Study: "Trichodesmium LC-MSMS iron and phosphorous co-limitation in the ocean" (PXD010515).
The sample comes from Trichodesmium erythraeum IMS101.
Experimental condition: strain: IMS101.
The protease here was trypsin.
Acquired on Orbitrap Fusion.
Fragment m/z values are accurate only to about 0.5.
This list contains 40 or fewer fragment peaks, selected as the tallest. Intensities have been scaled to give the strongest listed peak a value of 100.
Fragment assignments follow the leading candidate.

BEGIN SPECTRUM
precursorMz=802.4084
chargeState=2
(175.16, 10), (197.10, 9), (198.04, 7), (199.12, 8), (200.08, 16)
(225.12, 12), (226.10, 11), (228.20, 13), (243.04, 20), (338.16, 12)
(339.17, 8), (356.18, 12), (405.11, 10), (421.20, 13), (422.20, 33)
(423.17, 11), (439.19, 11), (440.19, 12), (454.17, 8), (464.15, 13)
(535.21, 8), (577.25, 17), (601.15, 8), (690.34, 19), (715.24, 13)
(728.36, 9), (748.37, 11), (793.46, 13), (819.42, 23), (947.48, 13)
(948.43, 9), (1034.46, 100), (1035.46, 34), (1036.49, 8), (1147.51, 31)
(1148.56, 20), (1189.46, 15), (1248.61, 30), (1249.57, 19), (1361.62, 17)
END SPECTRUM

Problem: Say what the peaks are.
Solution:
m/z 175.16: y1 +R
m/z 464.15: y3 +C(cam)E
m/z 577.25: y4 +L
m/z 690.34: y5 +I
m/z 819.42: y6 +E
m/z 947.48: y7 +Q
m/z 1034.46: y8 +S
m/z 1147.51: y9 +I
m/z 1248.61: y10 +T
m/z 1361.62: y11 +L
m/z 243.04: b2 +QN
m/z 356.18: b3 +L
m/z 225.12: b2-H2O
m/z 338.16: b3-H2O
m/z 439.19: b4-H2O
m/z 440.19: b4-NH3
m/z 793.46: precursor-H2O++
m/z 948.43: y7 M+1
m/z 1035.46: y8 M+1
m/z 1148.56: y9 M+1
m/z 1249.57: y10 M+1

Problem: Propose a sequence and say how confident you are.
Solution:
#1 QNLTISQEILC(cam)ER (almost certain, 99%)

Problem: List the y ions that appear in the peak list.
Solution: y1, y3, y4, y5, y6, y7, y8, y9, y10 and y11.

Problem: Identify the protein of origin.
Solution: PBS lyase HEAT-like repeat (Tery_2239, Q112V6), residues 64 to 76.

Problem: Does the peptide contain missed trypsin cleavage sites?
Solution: None were missed.

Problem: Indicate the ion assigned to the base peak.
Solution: Peak at m/z 1034.46, assigned y8: the last 8 residues (SQEILCER), charge 1+.